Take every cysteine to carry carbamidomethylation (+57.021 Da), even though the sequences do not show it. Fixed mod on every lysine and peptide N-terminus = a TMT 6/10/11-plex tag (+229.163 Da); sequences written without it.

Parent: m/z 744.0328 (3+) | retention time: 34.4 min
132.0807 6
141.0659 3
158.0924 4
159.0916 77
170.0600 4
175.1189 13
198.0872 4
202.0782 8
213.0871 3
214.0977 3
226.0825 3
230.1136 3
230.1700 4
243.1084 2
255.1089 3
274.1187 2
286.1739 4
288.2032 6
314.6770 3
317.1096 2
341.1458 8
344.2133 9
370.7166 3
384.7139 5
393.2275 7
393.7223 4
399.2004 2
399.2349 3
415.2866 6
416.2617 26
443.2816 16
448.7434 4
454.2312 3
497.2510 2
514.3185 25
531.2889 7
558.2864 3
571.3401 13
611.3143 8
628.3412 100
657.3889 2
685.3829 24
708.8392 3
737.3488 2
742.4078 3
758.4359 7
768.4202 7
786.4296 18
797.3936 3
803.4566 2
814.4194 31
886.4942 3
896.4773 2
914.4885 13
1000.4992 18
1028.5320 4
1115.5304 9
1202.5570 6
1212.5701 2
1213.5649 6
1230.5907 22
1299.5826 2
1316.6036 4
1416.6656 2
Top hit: NVAGGGTQNSDWWPDQLR - 0.99
Calculated mass: 2229.0766 Da
Bond coverage: 16 of 17
Protein match: Catalase-peroxidase (katG, A0A411DK29)
Location: 21-38
Precursor neutral mass: 2229.077 Da
Stretches of unproven order: none
Fragment annotation:
132.0807 6 unassigned
141.0659 3 unassigned
158.0924 4 y1-NH3
159.0916 77 immonium W
170.0600 4 unassigned
175.1189 13 y1
198.0872 4 unassigned
202.0782 8 unassigned
213.0871 3 internal-PD
214.0977 3 unassigned
226.0825 3 unassigned
230.1136 3 internal-TQ
230.1700 4 intact tag
243.1084 2 internal-QN
255.1089 3 unassigned
274.1187 2 unassigned
286.1739 4 unassigned
288.2032 6 y2
314.6770 3 y5 2+
317.1096 2 internal-NSD
341.1458 8 internal-PDQ
344.2133 9 b1
370.7166 3 unassigned
384.7139 5 unassigned
393.2275 7 unassigned
393.7223 4 unassigned
399.2004 2 y6-NH3 2+
399.2349 3 y3-NH3
415.2866 6 a2
416.2617 26 y3
443.2816 16 b2
448.7434 4 unassigned
454.2312 3 internal-PDQL
497.2510 2 unassigned
514.3185 25 b3
531.2889 7 y4
558.2864 3 unassigned
571.3401 13 b4
611.3143 8 y5-NH3
628.3412 100 y5
657.3889 2 a6
685.3829 24 b6
708.8392 3 unassigned
737.3488 2 unassigned
742.4078 3 unassigned
758.4359 7 a7
768.4202 7 b7-H2O
786.4296 18 b7
797.3936 3 y6-NH3
803.4566 2 unassigned
814.4194 31 y6
886.4942 3 a8
896.4773 2 b8-H2O
914.4885 13 b8
1000.4992 18 y7
1028.5320 4 b9
1115.5304 9 y8
1202.5570 6 y9
1212.5701 2 b11-H2O
1213.5649 6 b11-NH3
1230.5907 22 b11
1299.5826 2 y10-NH3
1316.6036 4 y10
1416.6656 2 b12

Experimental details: The material is from Chryseobacterium sp. P567. Conditions of this sample: strain: WX1; material: cells; time: 24 h; medium: doxycycline degradation medium. Proteins were digested with trypsin. Instrument and fragmentation method: Orbitrap Exploris 480, HCD.